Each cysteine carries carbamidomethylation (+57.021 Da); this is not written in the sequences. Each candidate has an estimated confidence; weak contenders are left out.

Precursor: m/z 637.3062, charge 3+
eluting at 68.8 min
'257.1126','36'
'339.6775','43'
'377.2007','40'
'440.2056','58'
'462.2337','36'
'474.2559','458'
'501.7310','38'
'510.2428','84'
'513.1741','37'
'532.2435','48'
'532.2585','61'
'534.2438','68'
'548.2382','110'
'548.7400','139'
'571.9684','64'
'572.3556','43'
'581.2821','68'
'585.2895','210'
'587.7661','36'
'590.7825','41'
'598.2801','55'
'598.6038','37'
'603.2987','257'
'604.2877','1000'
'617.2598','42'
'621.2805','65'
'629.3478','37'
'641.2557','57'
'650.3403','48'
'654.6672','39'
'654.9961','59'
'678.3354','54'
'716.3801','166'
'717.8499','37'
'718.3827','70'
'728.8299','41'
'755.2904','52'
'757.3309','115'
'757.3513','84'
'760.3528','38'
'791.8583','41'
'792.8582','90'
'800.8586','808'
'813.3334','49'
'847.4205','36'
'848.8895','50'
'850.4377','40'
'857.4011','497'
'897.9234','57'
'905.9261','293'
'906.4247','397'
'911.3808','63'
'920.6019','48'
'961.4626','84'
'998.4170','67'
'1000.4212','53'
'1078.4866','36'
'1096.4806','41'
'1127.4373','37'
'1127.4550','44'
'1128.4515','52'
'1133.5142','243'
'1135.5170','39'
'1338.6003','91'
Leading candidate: VPISGWHGDNMIEPTEK
Confidence: 0.99
Modified residues: none
Theoretical neutral mass: 1908.9040 Da
Precursor mass error: -3.8 ppm
Intensity explained: 67%
Bond coverage: 12 of 16
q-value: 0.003
Termini: one end was not made by the enzyme
Order not fixed by the main ion series: W6-H7, G8-D9, T15-K17
Peak annotations: {"y3": 377.2007, "y4": 474.2559, "y5": 603.2987, "y6": 716.3801, "y7": 847.4205, "y8": 961.4626, "y10": 1133.5142, "y12++": 728.8299, "y13++": 757.3309, "y14++": 800.8586, "y14+++": 534.2438, "y15++": 857.4011, "y16++": 905.9261, "y16+++": 604.2877, "b10++": 532.2585, "y5-H2O": 585.2895, "y14-H2O++": 791.8583, "y15-NH3++": 848.8895, "int. PISGWH": 678.3354, "y16++ M+1": 906.4247}

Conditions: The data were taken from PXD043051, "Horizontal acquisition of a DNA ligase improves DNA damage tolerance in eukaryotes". In terms of species, the sample is from Adineta vaga. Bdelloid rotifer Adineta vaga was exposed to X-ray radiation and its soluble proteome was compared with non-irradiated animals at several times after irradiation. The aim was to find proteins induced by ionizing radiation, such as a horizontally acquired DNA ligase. The sample: material: whole animal soluble protein extract. The protease here was trypsin. The instrument in this experiment was timsTOF Pro.